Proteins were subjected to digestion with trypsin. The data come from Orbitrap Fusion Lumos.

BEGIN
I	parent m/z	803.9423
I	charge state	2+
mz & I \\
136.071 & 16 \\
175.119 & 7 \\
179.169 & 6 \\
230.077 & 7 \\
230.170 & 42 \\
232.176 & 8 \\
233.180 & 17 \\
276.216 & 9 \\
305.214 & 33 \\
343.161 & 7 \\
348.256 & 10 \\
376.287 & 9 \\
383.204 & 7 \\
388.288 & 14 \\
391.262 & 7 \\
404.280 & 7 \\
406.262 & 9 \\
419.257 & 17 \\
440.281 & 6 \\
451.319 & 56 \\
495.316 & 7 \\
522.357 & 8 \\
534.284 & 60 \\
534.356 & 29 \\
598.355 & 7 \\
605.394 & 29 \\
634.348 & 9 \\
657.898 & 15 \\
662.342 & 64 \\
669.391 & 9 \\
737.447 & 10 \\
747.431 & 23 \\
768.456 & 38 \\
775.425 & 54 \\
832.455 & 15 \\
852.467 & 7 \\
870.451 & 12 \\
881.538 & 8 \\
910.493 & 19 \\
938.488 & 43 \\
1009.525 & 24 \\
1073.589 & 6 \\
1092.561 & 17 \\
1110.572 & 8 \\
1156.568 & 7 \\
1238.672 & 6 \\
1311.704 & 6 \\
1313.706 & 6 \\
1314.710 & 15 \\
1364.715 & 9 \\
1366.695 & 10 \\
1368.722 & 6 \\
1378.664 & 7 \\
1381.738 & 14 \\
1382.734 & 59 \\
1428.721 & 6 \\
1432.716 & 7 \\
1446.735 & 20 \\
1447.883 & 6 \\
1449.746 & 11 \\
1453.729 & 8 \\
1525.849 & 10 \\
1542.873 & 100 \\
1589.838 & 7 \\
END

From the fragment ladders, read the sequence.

Precursor m/z = 803.9423, charge = 2+, neutral mass = 1605.870 Da.

We read the y series from the C-terminus, starting from water plus a proton (19.018):
y1 451.319: +432.301 = K(+304.21)
y2 598.355: +147.036 = M(+15.99)
y3 669.391: +71.036 = A
y4 832.455: +163.064 = Y
y6 1073.589: +241.134 = a gap, perhaps L/I + Q
Final y -> MH+: 533.29 = a gap, perhaps D + N, after taking off the terminal +304.21

b ladder, starting at 1.007 for a proton, read from the N-terminus:
b1 419.257: +418.250 = N with the terminal +304.21
b2 534.284: +115.027 = D
b3 662.342: +128.058 = Q
b4 775.425: +113.083 = L/I
b5 938.488: +163.063 = Y
b6 1009.525: +71.037 = A
b7 1156.568: +147.043 = M(+15.99)
MH+ less water exceeds the last b ion by 432.30, corresponding to K(+304.21)

We match the spectrum to [TMTpro]-NDQIYAM[Oxidation]K[TMTpro], calculated mass 1605.868 Da. These steps cannot tell L from I.

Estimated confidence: 0.99
Fragment annotation: intact tag = 305.21 | a1 = 391.26 | b1 = 419.26 | y1 = 451.32 | b2 = 534.28 | y2-CH4SO = 534.36 | y2 = 598.36 | y3-CH4SO = 605.39 | a3 = 634.35 | b3 = 662.34 | y3 = 669.39 | a4 = 747.43 | y4-CH4SO = 768.46 | b4 = 775.43 | y4 = 832.46 | y5-CH4SO = 881.54 | a5 = 910.49 | b5 = 938.49 | b6 = 1009.53 | y6 = 1073.59 | b7-CH4SO = 1092.56 | b7 = 1156.57